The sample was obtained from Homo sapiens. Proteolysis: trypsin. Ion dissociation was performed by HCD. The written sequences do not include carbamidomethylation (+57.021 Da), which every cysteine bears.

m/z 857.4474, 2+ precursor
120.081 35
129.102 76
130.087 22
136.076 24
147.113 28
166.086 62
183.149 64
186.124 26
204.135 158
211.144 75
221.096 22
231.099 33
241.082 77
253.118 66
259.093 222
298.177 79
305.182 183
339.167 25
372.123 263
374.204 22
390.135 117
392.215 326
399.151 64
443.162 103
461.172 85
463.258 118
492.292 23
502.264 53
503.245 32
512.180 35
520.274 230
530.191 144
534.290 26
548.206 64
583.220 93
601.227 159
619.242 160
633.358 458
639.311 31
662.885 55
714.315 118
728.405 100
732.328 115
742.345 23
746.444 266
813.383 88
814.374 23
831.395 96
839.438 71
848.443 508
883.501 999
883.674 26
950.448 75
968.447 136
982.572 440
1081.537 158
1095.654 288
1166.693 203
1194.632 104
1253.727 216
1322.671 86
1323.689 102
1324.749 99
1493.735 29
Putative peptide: EEMASALVHILQSTGK - almost certain, 99%
PTMs: none; Theoretical neutral mass: 1712.8767 Da; Explained intensity: 86%; Bond coverage: 14 of 15
Explained peaks: y1-H2O (129.102), y1-NH3 (130.087), y1 (147.113), y2-H2O (186.124), y2 (204.135), a2 (231.099), b2-H2O (241.082), b2 (259.093), y3 (305.182), b3-H2O (372.123), y4-H2O (374.204), b3 (390.135), y4 (392.215), b4-H2O (443.162), b4 (461.172), internal-HILQ (492.292), y5-H2O (502.264), y5-NH3 (503.245), y5 (520.274), b5-H2O (530.191), b5 (548.206), b6-H2O (601.227), b6 (619.242), y6 (633.358), y13++ (662.885), b7-H2O (714.315), y14++ (728.405), b7 (732.328), y7 (746.444), b8-H2O (813.383), b8 (831.395), p-H2O++ (848.443), y8 (883.501), b9-H2O (950.448), b9 (968.447), y9 (982.572), b10 (1081.537), y10 (1095.654), y11 (1166.693), b11 (1194.632), y12 (1253.727), b12 (1322.671), b14-NH3 (1493.735)